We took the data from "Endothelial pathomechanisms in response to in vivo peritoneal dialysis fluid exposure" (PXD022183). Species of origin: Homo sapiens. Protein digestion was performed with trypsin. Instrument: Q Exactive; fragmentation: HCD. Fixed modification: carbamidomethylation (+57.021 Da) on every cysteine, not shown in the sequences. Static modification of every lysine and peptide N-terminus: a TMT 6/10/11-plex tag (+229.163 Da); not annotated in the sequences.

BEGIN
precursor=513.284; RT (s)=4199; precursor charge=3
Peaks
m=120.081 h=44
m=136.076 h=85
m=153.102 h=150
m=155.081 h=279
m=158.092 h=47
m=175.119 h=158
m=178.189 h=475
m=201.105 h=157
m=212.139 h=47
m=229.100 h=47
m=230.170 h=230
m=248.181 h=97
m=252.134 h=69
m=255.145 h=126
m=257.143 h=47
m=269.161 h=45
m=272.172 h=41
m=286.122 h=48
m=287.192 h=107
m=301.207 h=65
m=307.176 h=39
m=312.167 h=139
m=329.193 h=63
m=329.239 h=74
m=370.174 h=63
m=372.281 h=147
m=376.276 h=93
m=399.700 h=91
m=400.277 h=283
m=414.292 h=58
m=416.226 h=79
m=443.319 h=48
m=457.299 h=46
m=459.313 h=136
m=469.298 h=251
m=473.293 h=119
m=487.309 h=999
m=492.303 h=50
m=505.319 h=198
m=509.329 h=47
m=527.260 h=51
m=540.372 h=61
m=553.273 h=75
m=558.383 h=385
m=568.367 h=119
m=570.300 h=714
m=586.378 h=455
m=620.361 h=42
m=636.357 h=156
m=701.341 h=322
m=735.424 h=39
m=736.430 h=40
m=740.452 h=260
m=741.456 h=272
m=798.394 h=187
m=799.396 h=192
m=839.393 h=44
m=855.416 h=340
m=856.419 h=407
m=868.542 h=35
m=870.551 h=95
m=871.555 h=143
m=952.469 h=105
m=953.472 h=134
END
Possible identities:
#1 GISVPGPMGPSGPR [99%]
Formula: C64[13C]4H113N18[15N]O19S | Matched intensity: 67% | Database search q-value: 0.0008 | Protein: Collagen alpha-1(I) chain (COL1A1, P02452) | Species: Homo sapiens | Neutral mass: 1536.830 Da | Specificity: one end was not made by the enzyme | Order taken from the database: none
Peak identities:
| m/z | ion |
|---|---|
| 155.081 | internal PG |
| 158.092 | y1-NH3 |
| 175.119 | y1 |
| 201.105 | internal PM-CO |
| 229.100 | internal PM |
| 230.170 | whole tag |
| 252.134 | internal PGP |
| 255.145 | y2-NH3 |
| 257.143 | y5++ |
| 272.172 | y2 |
| 286.122 | internal GPM |
| 287.192 | b1 |
| 312.167 | y3-NH3 |
| 329.193 | y3 |
| 372.281 | a2 |
| 399.700 | y8++ |
| 400.277 | b2 |
| 416.226 | y4 |
| 459.313 | a3 |
| 469.298 | b3-H2O |
| 487.309 | b3 |
| 553.273 | y6-NH3 |
| 558.383 | a4 |
| 568.367 | b4-H2O |
| 570.300 | y6 |
| 586.378 | b4 |
| 701.341 | y7 |
| 740.452 | b6 |
| 798.394 | y8 |
| 799.396 | y8 M+1 |
| 855.416 | y9 |
| 952.469 | y10 |